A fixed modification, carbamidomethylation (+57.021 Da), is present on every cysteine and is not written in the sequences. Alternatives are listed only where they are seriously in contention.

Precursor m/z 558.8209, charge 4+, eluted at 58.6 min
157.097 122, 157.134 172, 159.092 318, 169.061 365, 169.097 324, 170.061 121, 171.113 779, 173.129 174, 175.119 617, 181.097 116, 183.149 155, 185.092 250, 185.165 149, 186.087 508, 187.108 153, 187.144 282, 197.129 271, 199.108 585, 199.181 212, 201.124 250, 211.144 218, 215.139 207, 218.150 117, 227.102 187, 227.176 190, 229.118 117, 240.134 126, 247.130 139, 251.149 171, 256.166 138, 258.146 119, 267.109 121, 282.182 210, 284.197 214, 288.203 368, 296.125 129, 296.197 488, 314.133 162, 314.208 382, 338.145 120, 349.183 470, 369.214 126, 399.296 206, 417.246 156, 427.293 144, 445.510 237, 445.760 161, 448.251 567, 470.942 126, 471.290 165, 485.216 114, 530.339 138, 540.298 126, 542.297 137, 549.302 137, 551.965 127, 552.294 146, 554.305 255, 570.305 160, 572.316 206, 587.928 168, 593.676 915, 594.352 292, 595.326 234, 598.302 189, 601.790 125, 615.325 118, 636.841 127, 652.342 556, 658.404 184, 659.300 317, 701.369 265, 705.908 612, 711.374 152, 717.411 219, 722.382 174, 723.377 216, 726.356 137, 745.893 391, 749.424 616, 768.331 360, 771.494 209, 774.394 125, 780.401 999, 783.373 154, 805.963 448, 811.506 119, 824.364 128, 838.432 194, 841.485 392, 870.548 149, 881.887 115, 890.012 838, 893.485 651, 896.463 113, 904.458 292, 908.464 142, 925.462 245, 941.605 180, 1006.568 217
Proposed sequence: AALPTPALSPEDKAVLQNLKR, probability 90%
Modifications: none; Chemical formula: C99H170N28O30; Explained intensity: 23%; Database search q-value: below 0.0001; Measured neutral mass: 2231.254 Da; Order not shown by the fragments: A1-L3, P4-T5, P10-A14, V15-L16, N18-K20
Identified fragments: 175.12: y1; 256.17: b3; 282.18: int ALP; 284.20: int AVL; 296.13: int SPE-H2O; 314.13: int SPE; 369.21: int PALS; 470.94: y12+++; 530.34: y4; 593.68: y16+++; 658.40: y5; 705.91: y12++; 749.42: y13++; 805.96: y14++; 841.49: y15++; 870.55: y7; 890.01: y16++

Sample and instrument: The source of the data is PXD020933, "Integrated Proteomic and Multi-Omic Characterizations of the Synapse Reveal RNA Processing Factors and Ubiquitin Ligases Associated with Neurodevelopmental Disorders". Species in the dataset: Homo sapiens and Mus musculus. Conditions of this sample: strain: hiPSC-derived induced neurons; material: induced neurons; time: 3 weeks; extract: postsynaptic density fraction. Digestion protease: trypsin. The fragmentation method was HCD, and the measurements were made on Q Exactive.